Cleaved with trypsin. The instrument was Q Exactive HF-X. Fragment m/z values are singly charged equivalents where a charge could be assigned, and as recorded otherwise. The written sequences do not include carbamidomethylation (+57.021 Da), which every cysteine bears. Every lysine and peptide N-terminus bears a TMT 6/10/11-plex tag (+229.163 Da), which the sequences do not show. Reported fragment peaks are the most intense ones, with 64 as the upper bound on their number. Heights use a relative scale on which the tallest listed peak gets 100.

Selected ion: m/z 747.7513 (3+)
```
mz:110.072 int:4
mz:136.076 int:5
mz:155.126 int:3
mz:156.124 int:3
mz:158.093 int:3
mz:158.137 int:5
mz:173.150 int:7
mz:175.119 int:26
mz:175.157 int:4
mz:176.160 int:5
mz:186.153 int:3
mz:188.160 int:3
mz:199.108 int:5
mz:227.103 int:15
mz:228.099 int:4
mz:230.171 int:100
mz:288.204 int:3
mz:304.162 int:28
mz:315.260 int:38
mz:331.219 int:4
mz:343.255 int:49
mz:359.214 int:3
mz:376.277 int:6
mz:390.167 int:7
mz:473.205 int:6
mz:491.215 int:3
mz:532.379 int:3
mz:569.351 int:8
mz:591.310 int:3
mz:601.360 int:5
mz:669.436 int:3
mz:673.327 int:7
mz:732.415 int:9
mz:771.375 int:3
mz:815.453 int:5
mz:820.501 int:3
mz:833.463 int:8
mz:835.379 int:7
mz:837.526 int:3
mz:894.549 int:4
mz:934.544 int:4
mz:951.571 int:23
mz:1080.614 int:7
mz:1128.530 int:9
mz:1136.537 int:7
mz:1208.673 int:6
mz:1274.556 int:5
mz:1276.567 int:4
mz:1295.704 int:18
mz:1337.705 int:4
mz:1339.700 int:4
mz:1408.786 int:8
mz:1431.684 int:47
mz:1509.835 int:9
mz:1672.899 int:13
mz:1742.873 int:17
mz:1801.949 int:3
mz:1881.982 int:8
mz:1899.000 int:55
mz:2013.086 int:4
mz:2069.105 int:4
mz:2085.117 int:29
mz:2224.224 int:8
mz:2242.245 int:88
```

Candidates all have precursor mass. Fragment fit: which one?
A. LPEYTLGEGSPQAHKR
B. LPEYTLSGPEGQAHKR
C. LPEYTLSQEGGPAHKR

C
b and y ions matched: 13 for A, 14 for B and 18 for C.

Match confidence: firm
Fragment matches: H immonium 110.072, Y immonium 136.076, y1-NH3 158.093, y1 175.119, internal PE-CO 199.108, internal PE 227.103, whole tag 230.171, a1 315.260, b1 343.255, internal PEY 390.167, internal PEYT 491.215, y2 532.379, b3 569.351, y3 669.436, b4 732.415, b5-H2O 815.453, y5-NH3 820.501, b5 833.463, y5 837.526, y6 894.549, y7-NH3 934.544, y7 951.571, y8 1080.614, y9 1208.673, y10 1295.704, y11 1408.786, y12 1509.835, y13 1672.899, y14 1801.949, y15-NH3 1881.982, y15 1899.000